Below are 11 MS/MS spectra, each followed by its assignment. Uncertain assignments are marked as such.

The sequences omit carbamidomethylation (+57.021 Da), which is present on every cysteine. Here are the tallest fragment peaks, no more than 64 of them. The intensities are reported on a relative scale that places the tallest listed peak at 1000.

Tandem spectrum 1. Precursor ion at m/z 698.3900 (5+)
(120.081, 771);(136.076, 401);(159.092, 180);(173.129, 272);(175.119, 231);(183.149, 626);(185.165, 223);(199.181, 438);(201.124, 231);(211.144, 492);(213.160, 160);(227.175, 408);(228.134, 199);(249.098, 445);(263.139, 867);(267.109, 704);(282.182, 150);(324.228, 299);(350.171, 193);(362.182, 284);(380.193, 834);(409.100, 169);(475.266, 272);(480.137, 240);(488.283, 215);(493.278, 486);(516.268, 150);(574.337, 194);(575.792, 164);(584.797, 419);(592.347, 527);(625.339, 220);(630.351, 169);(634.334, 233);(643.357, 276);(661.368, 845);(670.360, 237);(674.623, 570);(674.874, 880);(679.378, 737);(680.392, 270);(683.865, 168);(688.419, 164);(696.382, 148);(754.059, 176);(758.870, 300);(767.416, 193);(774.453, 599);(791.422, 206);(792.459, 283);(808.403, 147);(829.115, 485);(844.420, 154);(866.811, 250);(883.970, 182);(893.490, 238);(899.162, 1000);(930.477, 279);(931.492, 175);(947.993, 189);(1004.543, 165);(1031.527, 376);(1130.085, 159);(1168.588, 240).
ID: EHLLVSIPLLINHLQAESIVVHTYAAHALER selected as M+1
Reliability: tentative
Not ruled out: EHLLVSIPLLIN(+0.98)HLQAESIVVHTYAAHALER (tentative)
The extra dalton could be deamidation or an isotope peak.
Ion assignments for the leading candidate:
ion	m/z
Y immonium	136.076
internal-SI-CO	173.129
y1	175.119
internal-IP-CO	183.149
internal-LV-CO	185.165
internal-LL-CO	199.181
internal-SI	201.124
internal-IP	211.144
internal-LV	213.160
internal-LL	227.175
internal-IN	228.134
b2-H2O	249.098
b2	267.109
internal-IPL	324.228
b3-H2O	362.182
b3	380.193
b4-H2O	475.266
y4	488.283
b4	493.278
y9^2	516.268
b15^3	574.337
y10-H2O^2	575.792
y10^2	584.797
b5	592.347
y5	625.339
y11^2	634.334
b6-H2O	661.368
b6	679.378
y12^2	683.865
internal-PLLINH	688.419
y6	696.382
y7	767.416
b7-H2O	774.453
y21^3	791.422
b7	792.459
y22^3	829.115
y23^3	866.811
y16^2	883.970
y24^3	899.162
y8	930.477
y17^2	947.993
y18^2	1004.543
y9	1031.527
y20^2	1130.085
y10	1168.588

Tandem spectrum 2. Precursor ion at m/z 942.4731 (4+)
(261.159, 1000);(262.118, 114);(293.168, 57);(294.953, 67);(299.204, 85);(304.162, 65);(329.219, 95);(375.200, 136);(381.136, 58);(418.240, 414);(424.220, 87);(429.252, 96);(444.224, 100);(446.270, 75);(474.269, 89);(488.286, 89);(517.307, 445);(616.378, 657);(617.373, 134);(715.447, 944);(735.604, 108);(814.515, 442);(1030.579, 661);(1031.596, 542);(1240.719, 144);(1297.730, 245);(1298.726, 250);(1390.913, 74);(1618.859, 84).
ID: LFVGGLNFNTDEQALEDHFSSFGPISEVVVVKDR selected as M+1
Reliability: fairly confident
Ion assignments:
ion	m/z
b2	261.159
internal-NF	262.118
internal-FVG	304.162
internal-LNF	375.200
y3	418.240
a5	446.270
b5	474.269
y4	517.307
y5	616.378
y6	715.447
y7	814.515
y9	1030.579
y11	1240.719
y12	1297.730
y12 13C	1298.726
y15	1618.859

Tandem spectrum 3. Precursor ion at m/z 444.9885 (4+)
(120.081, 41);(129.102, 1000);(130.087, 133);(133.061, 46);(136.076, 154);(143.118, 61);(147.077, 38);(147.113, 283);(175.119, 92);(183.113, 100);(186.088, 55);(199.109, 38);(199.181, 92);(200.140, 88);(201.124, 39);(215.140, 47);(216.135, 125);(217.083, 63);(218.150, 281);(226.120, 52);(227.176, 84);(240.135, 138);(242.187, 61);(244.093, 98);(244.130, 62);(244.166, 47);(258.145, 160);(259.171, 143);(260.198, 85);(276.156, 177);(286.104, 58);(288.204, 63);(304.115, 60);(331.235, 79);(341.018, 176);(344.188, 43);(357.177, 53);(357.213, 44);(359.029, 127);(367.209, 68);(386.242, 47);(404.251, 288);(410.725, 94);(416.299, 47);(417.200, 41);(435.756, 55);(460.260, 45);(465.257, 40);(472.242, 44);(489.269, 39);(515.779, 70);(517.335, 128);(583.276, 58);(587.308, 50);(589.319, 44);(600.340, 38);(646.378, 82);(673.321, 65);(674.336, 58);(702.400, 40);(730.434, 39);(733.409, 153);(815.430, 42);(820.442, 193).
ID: (+43.01)-SKDKLDQVSSEIKEK
Reliability: confident
Precursor error: -0.9 ppm
Ion assignments:
ion	m/z
y1-H2O	129.102
y1-NH3	130.087
y1	147.113
b6^3	244.130
y2-H2O	258.145
y4^2	259.171
y2	276.156
internal-SSE-H2O	286.104
internal-SSE	304.115
b6-NH3^2	357.177
internal-DKL	357.213
y6^2	367.209
y3-H2O	386.242
y3	404.251
y7^2	410.725
internal-SSEI	417.200
y8^2	460.260
internal-DKLD	472.242
y9-NH3^2	515.779
y4	517.335
y5	646.378
y6	733.409
y7	820.442

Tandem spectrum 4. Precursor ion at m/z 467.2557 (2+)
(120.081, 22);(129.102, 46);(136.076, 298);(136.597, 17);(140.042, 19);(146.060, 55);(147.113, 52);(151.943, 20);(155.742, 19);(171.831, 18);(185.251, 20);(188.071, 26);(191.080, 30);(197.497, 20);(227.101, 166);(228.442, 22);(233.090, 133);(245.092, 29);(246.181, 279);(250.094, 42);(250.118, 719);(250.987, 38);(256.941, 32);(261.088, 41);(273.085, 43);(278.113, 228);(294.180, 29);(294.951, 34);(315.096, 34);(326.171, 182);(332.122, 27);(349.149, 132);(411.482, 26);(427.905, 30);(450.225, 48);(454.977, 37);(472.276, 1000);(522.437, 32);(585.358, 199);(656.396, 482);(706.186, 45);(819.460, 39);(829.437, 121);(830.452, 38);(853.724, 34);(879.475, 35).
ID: NYAIPEVK
Reliability: confident
Precursor error: +0.1 ppm
Ion assignments:
ion	m/z
y1-H2O	129.102
Y immonium	136.076
y1	147.113
internal-PE	227.101
y2	246.181
a2	250.118
b2-NH3	261.088
b2	278.113
internal-PEV	326.171
b3-NH3	332.122
b3	349.149
y4	472.276
y5	585.358
y6	656.396
y7	819.460

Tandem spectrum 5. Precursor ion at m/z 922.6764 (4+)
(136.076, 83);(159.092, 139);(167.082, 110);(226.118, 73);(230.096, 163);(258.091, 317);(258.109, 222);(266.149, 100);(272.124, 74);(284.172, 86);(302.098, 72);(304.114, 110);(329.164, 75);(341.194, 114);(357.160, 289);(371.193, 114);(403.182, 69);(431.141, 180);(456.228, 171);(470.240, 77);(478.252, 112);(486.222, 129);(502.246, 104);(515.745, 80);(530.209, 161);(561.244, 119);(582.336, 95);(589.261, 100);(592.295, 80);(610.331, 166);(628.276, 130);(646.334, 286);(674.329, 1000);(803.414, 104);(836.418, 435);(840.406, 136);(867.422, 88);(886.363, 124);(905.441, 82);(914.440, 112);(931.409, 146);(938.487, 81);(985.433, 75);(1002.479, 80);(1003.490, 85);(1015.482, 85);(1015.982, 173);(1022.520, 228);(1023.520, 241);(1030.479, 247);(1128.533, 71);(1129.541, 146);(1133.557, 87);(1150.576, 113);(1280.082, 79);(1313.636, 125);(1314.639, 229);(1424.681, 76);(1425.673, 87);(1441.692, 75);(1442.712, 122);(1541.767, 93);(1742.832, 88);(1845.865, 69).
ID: GRM(+15.99)EAIPCVVGDEEVWTSDVQYQVSPFNHGHK
Reliability: confident
Precursor error: -3.2 ppm
Ion assignments:
ion	m/z
Y immonium	136.076
W immonium	159.092
internal-PC-CO	230.096
internal-PC	258.091
b5-H2O^2	272.124
y2	284.172
internal-GDE	302.098
internal-TSD	304.114
y3	341.194
internal-PCV	357.160
internal-VVGD	371.193
internal-TSDV	403.182
internal-GDEE	431.141
internal-PCVV	456.228
internal-IPCV	470.240
y4	478.252
b9^2	515.745
b5	561.244
y5	592.295
b6-CH4SO	610.331
internal-PCVVGD	628.276
a6	646.334
b6	674.329
y7	836.418
y8-H2O	905.441
b8	931.409
y17^2	1015.482
y17^2 13C	1015.982
y9	1022.520
y9 13C	1023.520
b9	1030.479
b10	1129.541
y10-NH3	1133.557
y10	1150.576
y22^2	1280.082
y11	1313.636
y12-NH3	1424.681
y12-NH3 13C	1425.673
y12	1441.692
y15	1742.832

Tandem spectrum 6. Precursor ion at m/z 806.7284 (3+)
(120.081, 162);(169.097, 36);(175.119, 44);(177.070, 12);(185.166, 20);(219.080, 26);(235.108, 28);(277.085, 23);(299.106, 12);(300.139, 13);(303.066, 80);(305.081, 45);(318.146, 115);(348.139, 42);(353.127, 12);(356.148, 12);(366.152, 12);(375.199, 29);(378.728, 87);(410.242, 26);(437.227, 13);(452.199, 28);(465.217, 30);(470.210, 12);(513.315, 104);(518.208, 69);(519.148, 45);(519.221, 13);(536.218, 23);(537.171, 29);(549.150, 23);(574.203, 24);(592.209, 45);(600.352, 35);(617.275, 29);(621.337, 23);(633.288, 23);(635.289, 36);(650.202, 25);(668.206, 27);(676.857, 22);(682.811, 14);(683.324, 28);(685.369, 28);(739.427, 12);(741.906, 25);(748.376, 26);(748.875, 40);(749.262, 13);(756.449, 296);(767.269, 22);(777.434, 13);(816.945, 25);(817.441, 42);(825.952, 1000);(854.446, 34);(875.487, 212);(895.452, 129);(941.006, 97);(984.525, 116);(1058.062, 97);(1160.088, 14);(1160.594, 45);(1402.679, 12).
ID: (+42.01)-TCFSMVPALQQELDSRPQLR
Reliability: fairly confident
Precursor error: -8.2 ppm
Ion assignments:
ion	m/z
F immonium	120.081
internal-PA	169.097
y1	175.119
internal-SM	219.080
internal-FS	235.108
internal-SMV-H2O	300.139
internal-SMV	318.146
internal-FSM-H2O	348.139
internal-FSM	366.152
y6^2	378.728
internal-PALQ	410.242
internal-FSMV	465.217
y4	513.315
y10^2	621.337
y11-NH3^2	676.857
y11^2	685.369
y6-NH3	739.427
y12^2	741.906
y6	756.449
y13^2	777.434
y14-H2O^2	816.945
y14-NH3^2	817.441
y14^2	825.952
y7-NH3	854.446
y15^2	875.487
y16^2	941.006
y17^2	984.525
y18^2	1058.062

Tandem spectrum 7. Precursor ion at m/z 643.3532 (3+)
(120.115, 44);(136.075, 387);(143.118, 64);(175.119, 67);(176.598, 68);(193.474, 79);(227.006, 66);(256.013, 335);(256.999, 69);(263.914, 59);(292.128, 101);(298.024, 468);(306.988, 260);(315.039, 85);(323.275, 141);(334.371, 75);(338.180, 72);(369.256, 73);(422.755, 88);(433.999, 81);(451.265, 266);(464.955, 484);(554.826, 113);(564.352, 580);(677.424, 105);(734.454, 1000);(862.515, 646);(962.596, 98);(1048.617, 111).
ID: GLYQGFNVSVQGIIIYR selected as M+1
Reliability: fairly confident
Ion assignments:
ion	m/z
Y immonium	136.075
a2	143.118
y1	175.119
internal-YQ	292.128
y2	338.180
y3	451.265
y4	564.352
y5	677.424
y6	734.454
y7	862.515
y9	1048.617

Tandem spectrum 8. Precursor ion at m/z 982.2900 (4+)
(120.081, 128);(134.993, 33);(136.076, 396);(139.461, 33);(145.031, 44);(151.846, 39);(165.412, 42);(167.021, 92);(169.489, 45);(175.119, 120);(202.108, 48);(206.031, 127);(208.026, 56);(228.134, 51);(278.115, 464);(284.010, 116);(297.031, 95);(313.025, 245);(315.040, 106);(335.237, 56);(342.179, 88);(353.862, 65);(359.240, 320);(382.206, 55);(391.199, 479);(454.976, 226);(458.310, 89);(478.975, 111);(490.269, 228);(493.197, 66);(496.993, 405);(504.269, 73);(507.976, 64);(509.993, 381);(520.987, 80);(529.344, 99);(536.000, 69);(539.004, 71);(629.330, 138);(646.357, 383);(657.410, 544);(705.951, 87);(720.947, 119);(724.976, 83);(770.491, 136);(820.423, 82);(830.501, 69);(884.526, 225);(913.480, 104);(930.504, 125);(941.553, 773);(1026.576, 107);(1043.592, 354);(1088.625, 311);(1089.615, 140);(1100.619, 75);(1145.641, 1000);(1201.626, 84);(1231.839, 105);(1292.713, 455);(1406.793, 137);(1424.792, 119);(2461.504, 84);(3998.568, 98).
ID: YNIVGVGNLIGPQVYITTN(+0.98)GAVYILFGFGNIQAVALR
Reliability: leaning
Not ruled out: YNIVGVGNLIGPQVYITTNGAVYILFGFGNIQAVALR selected as M+1 (doubtful)
The extra dalton could be deamidation or an isotope peak.
Ion assignments for the leading candidate:
ion	m/z
F immonium	120.081
Y immonium	136.076
y1	175.119
internal-NI	228.134
b2	278.115
y3	359.240
internal-GPQV	382.206
b3	391.199
y4	458.310
b4	490.269
y5	529.344
b6-NH3	629.330
b6	646.357
y6	657.410
y7	770.491
y8	884.526
b9-NH3	913.480
b9	930.504
y9	941.553
b10-NH3	1026.576
b10	1043.592
y10	1088.625
b11	1100.619
y11	1145.641
y12	1292.713
b14-H2O	1406.793
b14	1424.792

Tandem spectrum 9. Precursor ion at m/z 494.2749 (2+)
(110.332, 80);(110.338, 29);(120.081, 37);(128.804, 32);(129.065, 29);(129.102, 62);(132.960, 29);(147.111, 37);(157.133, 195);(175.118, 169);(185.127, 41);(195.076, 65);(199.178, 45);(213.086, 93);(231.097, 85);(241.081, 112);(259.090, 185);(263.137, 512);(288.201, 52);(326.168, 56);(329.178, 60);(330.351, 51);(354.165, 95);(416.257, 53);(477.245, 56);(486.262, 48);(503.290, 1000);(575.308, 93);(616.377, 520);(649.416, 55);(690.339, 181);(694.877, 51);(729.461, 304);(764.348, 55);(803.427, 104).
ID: EEILSGALR
Reliability: tentative
Not ruled out: EELLSQIR (tentative)
Another sequence also explains some of the peaks.
Ion assignments for the leading candidate:
ion	m/z
internal-GA	129.065
internal-AL-CO	157.133
y1	175.118
internal-AL	185.127
a2	231.097
b2-H2O	241.081
b2	259.090
y2	288.201
internal-LSGA	329.178
b3-H2O	354.165
y4	416.257
y5-NH3	486.262
y5	503.290
y6	616.377
y7	729.461

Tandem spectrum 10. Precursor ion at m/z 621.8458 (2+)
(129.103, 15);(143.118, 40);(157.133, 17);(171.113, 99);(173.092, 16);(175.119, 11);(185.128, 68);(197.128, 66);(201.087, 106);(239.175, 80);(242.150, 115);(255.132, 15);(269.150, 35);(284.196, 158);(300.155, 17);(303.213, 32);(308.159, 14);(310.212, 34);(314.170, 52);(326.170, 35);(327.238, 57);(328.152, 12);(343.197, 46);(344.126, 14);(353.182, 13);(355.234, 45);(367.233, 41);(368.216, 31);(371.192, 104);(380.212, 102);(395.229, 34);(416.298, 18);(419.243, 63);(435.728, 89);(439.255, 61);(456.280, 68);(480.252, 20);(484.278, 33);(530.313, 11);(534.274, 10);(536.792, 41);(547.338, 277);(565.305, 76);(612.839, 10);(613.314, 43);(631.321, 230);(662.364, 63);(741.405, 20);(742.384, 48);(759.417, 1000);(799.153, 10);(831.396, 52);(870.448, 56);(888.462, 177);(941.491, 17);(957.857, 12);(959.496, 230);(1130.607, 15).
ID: LGLAEPDMLRK
Reliability: confident
Precursor error: -2.5 ppm
Ion assignments:
ion	m/z
y1-H2O	129.103
a2	143.118
internal-LA-CO	157.133
b2	171.113
internal-AE-CO	173.092
internal-LA	185.128
internal-AE	201.087
internal-GLA	242.150
b3	284.196
y2	303.213
internal-LAE	314.170
a4	327.238
internal-PDM	344.126
b4	355.234
internal-GLAE	371.192
y6^2	380.212
y3	416.298
y7-H2O^2	435.728
a5	456.280
y8^2	480.252
b5	484.278
y4-NH3	530.313
y9^2	536.792
y4	547.338
y10^2	565.305
precursor-H2O^2	612.839
internal-PDMLR	613.314
y5	662.364
y6-H2O	741.405
y6-NH3	742.384
y6	759.417
y7-H2O	870.448
y7	888.462
y8-H2O	941.491
y8	959.496

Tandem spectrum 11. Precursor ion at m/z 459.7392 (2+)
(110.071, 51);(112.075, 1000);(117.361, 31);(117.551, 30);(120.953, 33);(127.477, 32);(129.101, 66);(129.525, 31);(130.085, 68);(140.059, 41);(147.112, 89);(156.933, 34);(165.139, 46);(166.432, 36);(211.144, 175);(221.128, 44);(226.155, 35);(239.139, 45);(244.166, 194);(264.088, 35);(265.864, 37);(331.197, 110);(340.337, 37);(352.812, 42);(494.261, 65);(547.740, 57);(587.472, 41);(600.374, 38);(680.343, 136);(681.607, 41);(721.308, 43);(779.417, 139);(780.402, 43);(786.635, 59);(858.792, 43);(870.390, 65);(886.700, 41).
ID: (+42.01)-PVWYSPK
Reliability: confident
Precursor error: -0.9 ppm
Ion assignments:
ion	m/z
a1	112.075
y1-H2O	129.101
y1-NH3	130.085
y1	147.112
a2	211.144
b2-H2O	221.128
y2-H2O	226.155
b2	239.139
y2	244.166
y3	331.197
y4	494.261
y5	680.343
y6	779.417

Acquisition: Taxonomy: Homo sapiens. The proteins were cleaved with trypsin. The spectra were recorded with HCD fragmentation.